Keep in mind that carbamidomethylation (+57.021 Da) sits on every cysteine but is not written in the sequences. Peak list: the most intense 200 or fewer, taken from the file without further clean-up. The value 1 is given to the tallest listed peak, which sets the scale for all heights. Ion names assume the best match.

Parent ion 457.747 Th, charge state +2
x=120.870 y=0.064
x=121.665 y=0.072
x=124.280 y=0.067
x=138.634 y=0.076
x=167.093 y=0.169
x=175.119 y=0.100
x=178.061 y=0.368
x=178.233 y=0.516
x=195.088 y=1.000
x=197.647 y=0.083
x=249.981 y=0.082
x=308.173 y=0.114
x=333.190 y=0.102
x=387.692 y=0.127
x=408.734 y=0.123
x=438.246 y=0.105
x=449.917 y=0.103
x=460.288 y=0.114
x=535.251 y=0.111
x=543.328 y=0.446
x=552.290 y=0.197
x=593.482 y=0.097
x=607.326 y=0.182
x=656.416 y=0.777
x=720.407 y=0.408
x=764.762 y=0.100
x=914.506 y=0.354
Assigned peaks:
  175.12 y1 +R
  460.29 y4 +AIT
  607.33 y5 +M(+15.99)
  720.41 y6 +L
  195.09 b2 +GH
  308.17 b3 +L
  543.33 y5-CH4SO
  167.09 a2
Peptide candidates: {"GHLM(+15.99)AITR": "probable, 85%", "anything else": "unlikely, 15%"}
Calculated mass: 913.4804 Da; Share of listed intensity explained: 42%; Cleavages seen: 4 of 7; Stretches of unproven order: G1-H2, A5-T7

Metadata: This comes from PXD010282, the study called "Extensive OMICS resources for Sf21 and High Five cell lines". Species in the dataset: Spodoptera frugiperda and Trichoplusia ni. The sample: strain: High Five; material: cells; extract: tryptic peptides, high pH reversed-phase prefractionated; method: MaxQuant Andromeda peak list, HCD FTMS. Peptides were generated by digestion with trypsin. Fragment m/z values are singly charged equivalents where a charge could be assigned, and as recorded otherwise.